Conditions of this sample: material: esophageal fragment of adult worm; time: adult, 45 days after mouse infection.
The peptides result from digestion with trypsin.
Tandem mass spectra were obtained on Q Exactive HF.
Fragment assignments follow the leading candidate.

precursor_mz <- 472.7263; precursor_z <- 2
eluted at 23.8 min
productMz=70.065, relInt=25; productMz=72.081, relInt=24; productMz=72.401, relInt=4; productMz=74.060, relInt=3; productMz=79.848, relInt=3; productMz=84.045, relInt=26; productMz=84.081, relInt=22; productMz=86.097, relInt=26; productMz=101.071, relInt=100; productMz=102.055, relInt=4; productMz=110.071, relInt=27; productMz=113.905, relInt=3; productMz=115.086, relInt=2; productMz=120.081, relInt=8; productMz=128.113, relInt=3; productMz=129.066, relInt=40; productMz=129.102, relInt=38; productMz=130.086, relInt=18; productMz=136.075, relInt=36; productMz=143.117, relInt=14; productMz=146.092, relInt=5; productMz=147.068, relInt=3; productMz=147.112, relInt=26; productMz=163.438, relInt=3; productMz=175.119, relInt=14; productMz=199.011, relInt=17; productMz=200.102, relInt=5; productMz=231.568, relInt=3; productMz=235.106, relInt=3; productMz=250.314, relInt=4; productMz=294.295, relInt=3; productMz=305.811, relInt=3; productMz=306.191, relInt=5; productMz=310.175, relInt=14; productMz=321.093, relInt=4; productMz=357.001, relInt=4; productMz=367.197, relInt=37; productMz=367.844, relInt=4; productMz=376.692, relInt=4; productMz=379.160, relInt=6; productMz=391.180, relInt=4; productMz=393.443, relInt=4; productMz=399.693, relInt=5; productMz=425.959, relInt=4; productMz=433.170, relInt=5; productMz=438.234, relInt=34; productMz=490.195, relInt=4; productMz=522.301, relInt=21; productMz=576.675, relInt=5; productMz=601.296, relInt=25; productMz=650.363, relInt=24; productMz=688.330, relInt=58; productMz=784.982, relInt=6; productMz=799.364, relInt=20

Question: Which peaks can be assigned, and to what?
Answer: y1 +K at 147.112, y2 +Y at 310.175, y3 +G at 367.197, y4 +A at 438.234, y5 +Y at 601.296, y6 +S at 688.330, b2 +GA at 129.066, y1-H2O at 129.102, y1-NH3 at 130.086, y7-NH3 at 799.364, y7-H2O(2+) at 399.693, b5-NH3 at 490.195, a2 at 101.071, internal AQ at 200.102, internal YA at 235.106, internal QSY at 379.160, Imm-Q-NH3 at 84.045, Imm-K-NH3 at 84.081, Imm-Y at 136.075

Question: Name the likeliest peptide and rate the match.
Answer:
* GAQSYAGYK (prob. 0.99)

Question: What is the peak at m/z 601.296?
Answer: The peak at m/z 601.296 comes from y5, that is, the last 5 residues (YAGYK), charge 1+.